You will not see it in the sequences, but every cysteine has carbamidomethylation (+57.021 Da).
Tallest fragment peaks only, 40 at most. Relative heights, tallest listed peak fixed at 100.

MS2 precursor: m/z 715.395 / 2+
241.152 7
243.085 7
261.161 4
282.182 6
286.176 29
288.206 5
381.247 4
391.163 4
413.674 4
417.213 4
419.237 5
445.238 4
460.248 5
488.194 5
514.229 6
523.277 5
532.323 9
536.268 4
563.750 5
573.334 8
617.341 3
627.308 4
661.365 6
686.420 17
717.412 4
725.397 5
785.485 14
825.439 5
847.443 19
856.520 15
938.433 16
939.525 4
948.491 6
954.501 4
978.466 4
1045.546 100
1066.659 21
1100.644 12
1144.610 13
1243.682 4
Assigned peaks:
- 419.237: y3
- 532.323: y4
- 661.365: y5
- 847.443: y6
- 948.491: y7
- 1045.546: y8
- 523.277: y8++
- 1144.610: y9
- 1243.682: y10
- 286.176: b3
- 514.229: PTWE internal
- 627.308: PTWEL internal
Best candidate: SVVVPTWELPFR
Probability correct: 0.99
Chemical formula: C69H104N16O17 | Bonds covered: 8 of 11 | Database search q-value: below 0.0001 | Measured neutral mass: 1428.775 Da | Residues whose order the peaks leave open: S1-V2, P10-R12

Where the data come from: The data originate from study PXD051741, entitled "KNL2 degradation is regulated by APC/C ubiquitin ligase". Sampled organism(s): Arabidopsis thaliana. Recorded for this sample: extract: IgG bead affinity purification, in-gel tryptic digest. The protein sample was treated with trypsin for digestion. MS instrument: maXis.